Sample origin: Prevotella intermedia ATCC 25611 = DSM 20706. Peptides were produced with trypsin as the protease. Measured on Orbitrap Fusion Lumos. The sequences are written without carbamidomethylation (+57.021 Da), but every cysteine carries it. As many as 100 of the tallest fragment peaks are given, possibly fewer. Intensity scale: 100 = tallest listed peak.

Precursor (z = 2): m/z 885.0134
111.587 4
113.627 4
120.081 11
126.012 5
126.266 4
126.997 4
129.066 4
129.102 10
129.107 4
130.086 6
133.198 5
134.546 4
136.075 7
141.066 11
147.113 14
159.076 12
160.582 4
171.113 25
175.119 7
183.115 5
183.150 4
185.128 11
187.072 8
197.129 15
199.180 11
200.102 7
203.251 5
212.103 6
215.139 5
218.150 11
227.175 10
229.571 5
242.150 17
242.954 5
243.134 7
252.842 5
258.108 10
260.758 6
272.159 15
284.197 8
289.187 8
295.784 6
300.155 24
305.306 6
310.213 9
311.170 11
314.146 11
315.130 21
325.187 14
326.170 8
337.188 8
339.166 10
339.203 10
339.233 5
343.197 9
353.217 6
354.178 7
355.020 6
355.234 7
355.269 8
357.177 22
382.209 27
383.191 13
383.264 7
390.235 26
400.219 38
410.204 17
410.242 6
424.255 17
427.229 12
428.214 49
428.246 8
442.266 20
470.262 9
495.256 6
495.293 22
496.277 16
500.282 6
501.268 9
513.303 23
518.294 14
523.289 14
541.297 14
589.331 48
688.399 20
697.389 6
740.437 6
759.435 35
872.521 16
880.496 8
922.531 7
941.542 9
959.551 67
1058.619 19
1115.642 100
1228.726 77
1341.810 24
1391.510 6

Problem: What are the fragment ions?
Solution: y1 (147.113); y2 (218.150); y3 (289.187); y4 (390.235); y5 (518.294); y6 (589.331); y7 (688.399); y8 (759.435); y9 (872.521); y10 (959.551); y11 (1058.619); y12 (1115.642); y13 (1228.726); y14 (1341.810); b2 (171.113); b3 (242.150); b4 (357.177); b5 (428.214); b6 (541.297); y1-18 (129.102); y1-17 (130.086); y3-17 (272.159); y5-18 (500.282); y5-17 (501.268); y9-17^2 (428.246); y10-18 (941.542); b4-18 (339.166); b5-18 (410.204); b6-18 (523.289); a5 (400.219); a6 (513.303); int. GA (129.066); int. AN[+0.9840]-28 (159.076); int. AI (185.128); int. AN[+0.9840] (187.072); int. IL-28 (199.180); int. AQ (200.102); int. IL (227.175); int. AN[+0.9840]A (258.108); int. ILG (284.197); int. N[+0.9840]AI (300.155); int. GAN[+0.9840]A (315.130); int. AILG (355.234); int. ILGV (383.264)

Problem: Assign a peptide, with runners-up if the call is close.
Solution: {"LGAN[+0.9840]AILGVSLAVAQTAAK": 0.98}

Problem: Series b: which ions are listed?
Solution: b2, b3, b4, b5 and b6.

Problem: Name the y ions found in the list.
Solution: y1, y2, y3, y4, y5, y6, y7, y8, y9, y10, y11, y12, y13 and y14.

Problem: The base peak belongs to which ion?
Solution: Assignment for m/z 1115.642: y12, i.e. the last 12 residues (GVSLAVAQTAAK), charge 1+.